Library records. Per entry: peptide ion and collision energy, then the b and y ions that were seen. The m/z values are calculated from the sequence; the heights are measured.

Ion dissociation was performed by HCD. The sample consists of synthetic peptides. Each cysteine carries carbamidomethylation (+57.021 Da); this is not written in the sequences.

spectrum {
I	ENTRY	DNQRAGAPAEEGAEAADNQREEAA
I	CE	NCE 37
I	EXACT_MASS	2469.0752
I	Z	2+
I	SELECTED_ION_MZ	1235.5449
n,mass/charge,height,label
1,230.0771,10,b2
2,358.1357,6,b3
3,514.2368,21,b4
4,575.2784,8,y5
5,585.2739,9,b5
6,598.7682,5,b12(2+)
7,634.2867,3,b13(2+)
8,642.2954,7,b6
9,703.3369,8,y6
10,713.3325,23,b7
11,817.3799,100,y7
12,881.4224,6,b9
13,932.4068,7,y8
14,1003.4439,8,y9
15,1010.4650,16,b10
16,1026.4600,5,b20(2+)
17,1074.4811,17,y10
18,1090.9812,4,b21(2+)
19,1139.5076,14,b11
20,1155.5026,8,b22(2+)
21,1178.0314,51,y23(2+)
22,1203.5237,5,y11
23,1274.5608,4,y12
24,1331.5822,10,y13
25,1396.6088,9,b14
}

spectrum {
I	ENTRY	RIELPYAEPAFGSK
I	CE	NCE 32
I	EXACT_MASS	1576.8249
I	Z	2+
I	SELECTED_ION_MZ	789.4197
n,mass/charge,height,label
1,147.1128,21,y1
2,234.1448,25,y2
3,270.1924,1,b2
4,291.1663,45,y3
5,399.2350,18,b3
6,422.2398,5,b7(2+)
7,438.2347,43,y4
8,486.7611,5,b8(2+)
9,509.2718,6,y5
10,512.3191,19,b4
11,535.2875,4,b9(2+)
12,570.8060,1,b10(2+)
13,606.3246,68,y6
14,609.3719,3,b5
15,735.3672,6,y7
16,772.4352,19,b6
17,806.4043,5,y8
18,843.4723,26,b7
19,969.4677,1,y9
20,972.5149,100,b8
21,1066.5204,11,y10
22,1069.5676,1,b9
23,1140.6047,28,b10
24,1179.6045,3,y11
25,1287.6732,11,b11
26,1308.6471,1,y12
27,1344.6947,9,b12
28,1431.7267,5,b13
}

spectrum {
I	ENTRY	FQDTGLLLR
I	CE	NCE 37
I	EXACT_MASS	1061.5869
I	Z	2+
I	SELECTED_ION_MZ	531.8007
n,mass/charge,height,label
1,175.1190,22,y1
2,276.1343,17,b2
3,288.2030,10,y2
4,336.7238,1,y6(2+)
5,391.1612,5,b3
6,401.2871,15,y3
7,492.2089,1,b4
8,514.3712,7,y4
9,571.3926,25,y5
10,672.4403,55,y6
11,787.4672,100,y7
12,915.5258,11,y8
}

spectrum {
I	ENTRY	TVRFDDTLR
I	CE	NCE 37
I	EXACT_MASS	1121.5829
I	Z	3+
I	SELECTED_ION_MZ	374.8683
n,mass/charge,height,label
1,175.1190,100,y1
2,201.1234,14,b2
3,288.2030,37,y2
4,357.2245,6,b3
5,389.2507,56,y3
6,461.7407,26,y7(2+)
7,504.2776,31,y4
8,511.2749,26,y8(2+)
9,619.3046,14,y5
10,619.3198,14,b5
11,734.3468,13,b6
12,766.3730,20,y6
}

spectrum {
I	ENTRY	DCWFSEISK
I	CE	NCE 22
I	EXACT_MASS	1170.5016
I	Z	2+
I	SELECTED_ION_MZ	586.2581
n,mass/charge,height,label
1,147.1128,4,y1
2,234.1448,12,y2
3,276.0649,77,b2
4,347.2289,4,y3
5,448.7292,5,y7(2+)
6,462.1442,19,b3
7,476.2715,5,y4
8,528.7446,11,y8(2+)
9,563.3035,30,y5
10,609.2126,6,b4
11,696.2446,1,b5
12,710.3719,61,y6
13,825.2872,2,b6
14,896.4512,100,y7
15,938.3713,3,b7
16,1025.4033,1,b8
}

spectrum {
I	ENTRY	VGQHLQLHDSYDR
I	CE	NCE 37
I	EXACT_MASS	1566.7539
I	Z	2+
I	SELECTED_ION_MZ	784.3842
n,mass/charge,height,label
1,157.0972,3,b2
2,175.1190,73,y1
3,285.1557,12,b3
4,290.1459,6,y2
5,396.6672,4,y6(2+)
6,422.2146,39,b4
7,453.2092,8,y3
8,535.2987,26,b5
9,540.2413,100,y4
10,642.3100,26,y10(2+)
11,655.2682,29,y5
12,663.3573,18,b6
13,697.3284,5,b12(2+)
14,734.8500,3,y12(2+)
15,776.4413,8,b7
16,792.3271,58,y6
17,905.4112,53,y7
18,1028.5272,5,b9
19,1033.4697,68,y8
20,1146.5538,62,y9
21,1283.6127,12,y10
}

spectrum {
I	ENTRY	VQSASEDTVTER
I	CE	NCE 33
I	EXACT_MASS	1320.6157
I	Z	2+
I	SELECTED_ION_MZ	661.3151
n,mass/charge,height,label
1,175.1190,15,y1
2,228.1343,37,b2
3,315.1663,7,b3
4,405.2092,8,y3
5,504.2776,4,y4
6,605.3253,18,y5
7,611.7809,2,y11(2+)
8,720.3522,15,y6
9,849.3948,14,y7
10,936.4269,30,y8
11,1007.4640,22,y9
12,1094.4960,100,y10
}

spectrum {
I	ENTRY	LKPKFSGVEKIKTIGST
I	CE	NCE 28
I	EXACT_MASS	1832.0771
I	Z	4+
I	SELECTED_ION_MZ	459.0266
n,mass/charge,height,label
1,120.0655,64,y1
2,207.0975,9,y2
3,242.1863,30,b2
4,264.1190,1,y3
5,307.7049,2,b5(2+)
6,351.2209,1,b6(2+)
7,360.2185,1,y7(2+)
8,377.2031,2,y4
9,424.2660,2,y8(2+)
10,429.2658,3,b8(2+)
11,467.3340,1,b4
12,486.3011,1,b13(3+)
13,488.7873,1,y9(2+)
14,493.7871,4,b9(2+)
15,498.9557,2,y14(3+)
16,523.9957,2,b14(3+)
17,531.3066,100,y15(3+)
18,543.0029,7,b15(3+)
19,557.8346,5,b10(2+)
20,566.8323,3,y11(2+)
21,572.0135,13,b16(3+)
22,574.0049,10,y16(3+)
23,606.3457,8,y6
24,610.3483,8,y12(2+)
25,683.8824,13,y13(2+)
26,719.4298,6,y7
27,747.9299,6,y14(2+)
28,758.4559,2,b7
29,796.4564,2,y15(2+)
30,847.5247,2,y8
31,857.5167,5,b16(2+)
32,857.5244,5,b8
33,986.5670,3,b9
}

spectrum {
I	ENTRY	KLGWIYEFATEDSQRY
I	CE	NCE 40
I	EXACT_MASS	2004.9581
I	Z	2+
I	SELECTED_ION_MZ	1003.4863
n,mass/charge,height,label
1,182.0812,16,y1
2,242.1863,10,b2
3,299.2078,8,b3
4,338.1823,10,y2
5,466.2408,9,y3
6,485.2871,6,b4
7,553.2729,100,y4
8,598.3712,7,b5
9,668.2998,15,y5
10,761.4344,4,b6
11,797.3424,10,y6
12,898.3901,19,y7
13,969.4272,30,y8
14,1116.4956,38,y9
15,1245.5382,34,y10
16,1408.6016,21,y11
17,1521.6857,10,y12
}

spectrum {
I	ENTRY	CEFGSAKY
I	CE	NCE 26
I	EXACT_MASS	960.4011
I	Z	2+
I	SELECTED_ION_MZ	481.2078
n,mass/charge,height,label
1,182.0812,32,y1
2,290.0805,67,b2
3,310.1761,17,y2
4,336.6712,2,y6(2+)
5,381.2133,7,y3
6,390.6709,4,b7(2+)
7,437.1489,12,b3
8,468.2453,8,y4
9,494.1704,3,b4
10,525.2667,44,y5
11,581.2025,3,b5
12,652.2396,11,b6
13,672.3351,100,y6
14,780.3345,8,b7
15,801.3777,13,y7
}

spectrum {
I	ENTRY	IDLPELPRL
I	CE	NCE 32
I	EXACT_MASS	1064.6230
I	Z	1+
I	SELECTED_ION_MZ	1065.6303
n,mass/charge,height,label
1,229.1183,1,b2
2,342.2024,1,b3
3,385.2558,5,y3
4,498.3398,10,y4
5,568.2977,5,b5
6,627.3824,1,y5
7,681.3818,2,b6
8,724.4352,14,y6
9,837.5193,100,y7
10,934.5356,2,b8
11,952.5462,18,y8
}